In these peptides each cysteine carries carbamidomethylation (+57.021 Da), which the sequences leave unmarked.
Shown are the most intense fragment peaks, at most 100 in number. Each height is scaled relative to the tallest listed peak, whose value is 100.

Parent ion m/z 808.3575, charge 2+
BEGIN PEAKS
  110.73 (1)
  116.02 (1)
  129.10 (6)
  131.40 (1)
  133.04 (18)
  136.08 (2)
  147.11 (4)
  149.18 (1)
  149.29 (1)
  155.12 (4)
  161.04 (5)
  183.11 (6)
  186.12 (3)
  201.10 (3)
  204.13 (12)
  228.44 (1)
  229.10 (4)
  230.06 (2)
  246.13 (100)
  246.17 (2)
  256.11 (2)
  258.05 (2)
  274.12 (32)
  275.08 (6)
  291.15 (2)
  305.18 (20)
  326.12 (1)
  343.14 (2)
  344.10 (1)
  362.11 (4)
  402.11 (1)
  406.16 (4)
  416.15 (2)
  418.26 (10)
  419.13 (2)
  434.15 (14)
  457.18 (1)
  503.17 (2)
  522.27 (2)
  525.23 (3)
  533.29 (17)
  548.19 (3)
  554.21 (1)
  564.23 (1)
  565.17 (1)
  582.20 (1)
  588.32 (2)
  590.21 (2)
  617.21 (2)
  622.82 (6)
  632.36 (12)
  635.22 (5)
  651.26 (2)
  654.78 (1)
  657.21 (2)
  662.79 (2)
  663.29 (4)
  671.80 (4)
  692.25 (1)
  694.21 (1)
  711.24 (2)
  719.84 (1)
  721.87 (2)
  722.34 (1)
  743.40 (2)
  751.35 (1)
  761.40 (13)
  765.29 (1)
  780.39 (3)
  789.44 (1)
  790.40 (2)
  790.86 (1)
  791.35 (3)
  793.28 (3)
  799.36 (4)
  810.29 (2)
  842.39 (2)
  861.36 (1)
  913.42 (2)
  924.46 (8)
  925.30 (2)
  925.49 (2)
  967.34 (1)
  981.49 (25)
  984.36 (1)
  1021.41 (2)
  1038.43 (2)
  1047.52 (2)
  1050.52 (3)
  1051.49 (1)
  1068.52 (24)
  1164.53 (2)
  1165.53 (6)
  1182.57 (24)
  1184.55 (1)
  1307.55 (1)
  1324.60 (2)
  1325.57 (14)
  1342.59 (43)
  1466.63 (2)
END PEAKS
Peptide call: CICNSGYEVDITGK (prob. 99%)
PTMs: only the fixed ones | Precursor error: -0.8 ppm | Cleavages seen: 12 of 13 | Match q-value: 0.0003 | Protein: Fibrillin-1 (Fbn1, A6HPX0) | Protein positions: 749-762 | Protein's organism: Rattus norvegicus
Peak labels: 246.13 -> a2, 1342.59 -> y12, 274.12 -> b2, 981.49 -> y9, 1182.57 -> y11, 1068.52 -> y10, 305.18 -> y3, 133.04 -> a1, 533.29 -> y5, 434.15 -> b3, 1325.57 -> y12-NH3, 761.40 -> y7, 204.13 -> y2, 632.36 -> y6, 418.26 -> y4, 924.46 -> y8, 275.08 -> CN internal, 1165.53 -> y11-NH3, 129.10 -> y1-H2O, 635.22 -> b5, 663.29 -> y12-NH3^2, 147.11 -> y1, 362.11 -> CNS internal, 671.80 -> y12^2, 406.16 -> a3, 1050.52 -> y10-H2O, 548.19 -> b4, 186.12 -> y2-H2O, 662.79 -> y12-H2O^2, 419.13 -> CNSG internal, 743.40 -> y7-H2O, 617.21 -> b5-H2O, 256.11 -> b2-H2O, 136.08 -> immonium Y, 1051.49 -> y10-NH3, 984.36 -> b8, 692.25 -> b6, 344.10 -> CNS-H2O internal

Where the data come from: Sample: Rattus norvegicus. Proteolytic enzyme: trypsin. Precursors were fragmented using HCD; instrument: Orbitrap Fusion.